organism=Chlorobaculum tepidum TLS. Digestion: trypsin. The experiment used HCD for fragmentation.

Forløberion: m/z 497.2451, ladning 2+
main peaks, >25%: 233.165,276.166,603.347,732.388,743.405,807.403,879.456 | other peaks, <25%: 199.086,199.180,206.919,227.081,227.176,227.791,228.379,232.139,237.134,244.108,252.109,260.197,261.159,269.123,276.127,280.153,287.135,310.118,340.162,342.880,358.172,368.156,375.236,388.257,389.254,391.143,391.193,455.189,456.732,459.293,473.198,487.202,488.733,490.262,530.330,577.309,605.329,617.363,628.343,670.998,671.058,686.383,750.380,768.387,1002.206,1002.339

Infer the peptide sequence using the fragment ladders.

The precursor is at m/z 497.2451, its charge is 2+, and its neutral mass is 992.476 Da.

Reading from the C-terminal end, the y series starts at water plus a proton (19.018):
y2 276.166: +257.148 = possibly E + K, or R + T (order not shown)
y3 391.193: +115.027 = D
y4 490.262: +99.069 = V
y5 603.347: +113.085 = L/I
y6 750.380: +147.033 = M(+15.99)
y7 807.403: +57.023 = G
Difference between MH+ and the last y ion: 186.08 = W

Reading the b ions from the N-terminus, with a proton (1.007) as the start:
b2 244.108: +243.101 = possibly D + Q, or E + N, or G + W (order not shown)
b3 391.143: +147.035 = M(+15.99)

What the steps support is WGM(+15.99)LVD[257.148]; they leave the rest open. Each L may be isoleucine.

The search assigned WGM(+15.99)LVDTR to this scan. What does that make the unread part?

Gap 257.148 -> TR (257.149)
Its calculated mass is 992.475 Da, and the precursor gives 992.476.

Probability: 99%
Peak labels:
- y(2) +TR, 276.166
- y(3) +D, 391.193
- y(4) +V, 490.262
- y(5) +L, 603.347
- y(6) +M(+15.99), 750.380
- y(7) +G, 807.403
- b(2) +WG, 244.108
- b(3) +M(+15.99), 391.143
- y(6)-64, 686.383
- y(7)-64, 743.405
- parent-17(2+), 488.733
Probable co-eluting peptide: IFDSAAGAIK (2+, m/z 496.77): y(2) 260.197, b(2) 261.159, y(4) 388.257, y(5) 459.293, y(6) 530.330, y(7) 617.363, y(8) 732.388, y(9) 879.456